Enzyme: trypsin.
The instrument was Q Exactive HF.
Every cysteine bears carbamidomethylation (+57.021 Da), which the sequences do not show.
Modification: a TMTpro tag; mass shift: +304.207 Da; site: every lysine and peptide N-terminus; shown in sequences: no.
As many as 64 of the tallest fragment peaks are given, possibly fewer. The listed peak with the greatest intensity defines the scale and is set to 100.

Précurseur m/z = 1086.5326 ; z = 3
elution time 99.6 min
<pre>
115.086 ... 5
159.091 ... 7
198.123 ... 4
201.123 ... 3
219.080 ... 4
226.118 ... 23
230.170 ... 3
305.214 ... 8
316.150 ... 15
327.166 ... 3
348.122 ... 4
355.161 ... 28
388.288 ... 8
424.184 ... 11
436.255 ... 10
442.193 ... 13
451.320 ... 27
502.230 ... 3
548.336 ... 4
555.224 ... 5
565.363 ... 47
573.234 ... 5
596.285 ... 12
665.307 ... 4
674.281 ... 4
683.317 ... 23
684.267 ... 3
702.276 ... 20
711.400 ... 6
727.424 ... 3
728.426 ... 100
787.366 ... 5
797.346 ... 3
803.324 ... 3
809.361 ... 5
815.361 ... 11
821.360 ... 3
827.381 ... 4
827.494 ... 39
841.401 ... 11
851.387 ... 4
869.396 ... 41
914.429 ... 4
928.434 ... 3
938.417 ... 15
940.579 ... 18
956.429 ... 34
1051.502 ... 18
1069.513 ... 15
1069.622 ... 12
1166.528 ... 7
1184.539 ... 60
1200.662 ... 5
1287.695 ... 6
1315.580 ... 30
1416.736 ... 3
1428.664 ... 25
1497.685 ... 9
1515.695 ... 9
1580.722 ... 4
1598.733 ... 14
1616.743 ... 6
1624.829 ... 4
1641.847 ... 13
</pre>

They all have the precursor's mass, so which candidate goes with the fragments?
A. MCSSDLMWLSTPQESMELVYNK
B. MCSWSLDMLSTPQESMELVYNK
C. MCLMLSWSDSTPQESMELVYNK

Option B. Ion matches (b and y): 17 for A, 21 for B and 15 for C.

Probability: 99%
Marked peaks:
y3 728.426
b7 1184.539
y2 565.363
b4 869.396
y4 827.494
b5 956.429
b8 1315.580
int(PQE) 355.161
y1 451.320
b9 1428.664
b3 683.317
int(PQ) 226.118
int(PQESME) 702.276
y5 940.579
b6-H2O 1051.502
b5-H2O 938.417
b6 1069.513
int(SLD) 316.150
b11-H2O 1598.733
y11 1641.847
int(PQES) 442.193
b2 596.285
y6 1069.622
a4 841.401
b1 436.255
b10 1515.695
b10-H2O 1497.685
intact tag 305.214
b7-H2O 1166.528
immonium W 159.091
y8 1287.695
b11 1616.743
y3-NH3 711.400
int(PQESM) 573.234
y7 1200.662
b4-H2O 851.387
y11-NH3 1624.829
b3-H2O 665.307
int(SM) 219.080
int(PQ-CO) 198.123
int(ESM) 348.122
y2-NH3 548.336
int(SL) 201.123
int(TPQ) 327.166
int(WSLD) 502.230
a5 928.434
y9 1416.736